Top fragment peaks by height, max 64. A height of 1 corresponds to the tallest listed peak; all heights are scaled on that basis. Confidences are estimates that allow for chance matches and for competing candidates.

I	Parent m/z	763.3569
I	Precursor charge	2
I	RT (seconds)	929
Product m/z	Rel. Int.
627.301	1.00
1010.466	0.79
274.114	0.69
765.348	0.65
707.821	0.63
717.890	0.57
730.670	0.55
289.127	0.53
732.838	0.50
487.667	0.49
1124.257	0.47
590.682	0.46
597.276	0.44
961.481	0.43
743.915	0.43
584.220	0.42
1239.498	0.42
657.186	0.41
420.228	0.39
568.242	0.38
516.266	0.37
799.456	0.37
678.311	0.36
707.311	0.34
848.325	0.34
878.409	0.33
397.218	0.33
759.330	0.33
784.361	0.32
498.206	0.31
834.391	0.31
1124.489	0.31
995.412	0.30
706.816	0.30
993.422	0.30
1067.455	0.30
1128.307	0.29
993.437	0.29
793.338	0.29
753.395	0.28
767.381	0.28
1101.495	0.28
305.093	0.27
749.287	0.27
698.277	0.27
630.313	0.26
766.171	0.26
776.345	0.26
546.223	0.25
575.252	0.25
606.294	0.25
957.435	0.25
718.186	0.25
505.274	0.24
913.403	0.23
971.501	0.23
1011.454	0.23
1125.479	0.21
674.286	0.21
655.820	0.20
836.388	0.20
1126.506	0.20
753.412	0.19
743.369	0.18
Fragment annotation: 420.228 y3, 516.266 b4, 706.816 y11^2, 707.311 y11^2 isotope, 784.361 y6, 913.403 y7, 993.437 y8-17, 1010.466 y8, 1124.489 y9
Proposed peptide: IC(cam)KNPESNYC(cam)LK, probability 90%
Modifications: carbamidomethylation on C2 and carbamidomethylation on C10
Formula: C64H104N18O21S2
Calculated monoisotopic mass: 1524.7065 Da
Precursor error: -4.7 ppm
Share of listed intensity explained: 15%
Bonds covered: 6 of 11
Residues whose order the peaks leave open: C2-K3, S7-Y9, C10-K12

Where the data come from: The sample is from Homo sapiens. Digest: trypsin. Recorded on autoflex.